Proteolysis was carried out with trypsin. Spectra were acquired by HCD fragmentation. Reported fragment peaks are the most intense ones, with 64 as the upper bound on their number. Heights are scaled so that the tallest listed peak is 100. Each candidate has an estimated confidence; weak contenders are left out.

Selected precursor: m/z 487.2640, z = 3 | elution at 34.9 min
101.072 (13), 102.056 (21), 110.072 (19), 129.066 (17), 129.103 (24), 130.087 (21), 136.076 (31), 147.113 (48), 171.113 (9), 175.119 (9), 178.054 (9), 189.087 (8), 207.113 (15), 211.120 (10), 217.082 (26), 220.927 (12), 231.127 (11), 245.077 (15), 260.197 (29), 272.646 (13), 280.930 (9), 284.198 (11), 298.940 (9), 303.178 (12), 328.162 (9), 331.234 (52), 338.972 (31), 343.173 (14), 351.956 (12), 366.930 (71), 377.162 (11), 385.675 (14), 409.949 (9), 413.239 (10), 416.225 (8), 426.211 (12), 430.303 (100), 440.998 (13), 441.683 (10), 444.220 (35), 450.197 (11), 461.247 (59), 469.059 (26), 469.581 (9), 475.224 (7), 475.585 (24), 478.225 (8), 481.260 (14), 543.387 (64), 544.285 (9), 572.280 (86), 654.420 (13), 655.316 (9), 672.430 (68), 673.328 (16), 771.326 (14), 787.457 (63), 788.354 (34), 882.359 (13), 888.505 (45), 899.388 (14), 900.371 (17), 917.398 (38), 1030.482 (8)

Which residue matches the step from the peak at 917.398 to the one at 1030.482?
Taking the difference yields 113.084, in agreement with leucine or isoleucine (L/I), residue mass 113.084.

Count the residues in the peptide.
Residues: 13.

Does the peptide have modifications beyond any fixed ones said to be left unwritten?
No.

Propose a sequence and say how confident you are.
ARDTQTDEIVALK, confident

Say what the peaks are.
{"430.303": "y4", "572.280": "b5", "672.430": "y6", "543.387": "y5", "787.457": "y7", "331.234": "y3", "147.113": "y1", "888.505": "y8", "917.398": "b8", "444.220": "b4", "788.354": "b7", "260.197": "y2", "217.082": "internal-DT", "129.103": "y1-H2O", "102.056": "Imm-E", "130.087": "y1-NH3", "900.371": "b8-NH3", "673.328": "b6", "245.077": "internal-DE", "899.388": "b8-H2O", "385.675": "b7-H2O^2", "771.326": "b7-NH3", "343.173": "b3", "481.260": "prec-H2O^3", "654.420": "y6-H2O", "101.072": "Imm-Q", "426.211": "b4-H2O", "284.198": "internal-IVA", "450.197": "b8-H2O^2", "211.120": "b2-NH3", "413.239": "internal-EIVA", "544.285": "a5", "655.316": "b6-H2O", "328.162": "b6-H2O^2", "171.113": "internal-VA", "1030.482": "b9", "189.087": "internal-DT-CO", "416.225": "a4"}

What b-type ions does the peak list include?
b3, b4, b5, b6, b7, b8 and b9.

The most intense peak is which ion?
The annotation at m/z 430.303 is y4, which stands for the last 4 residues (VALK), charge 1+.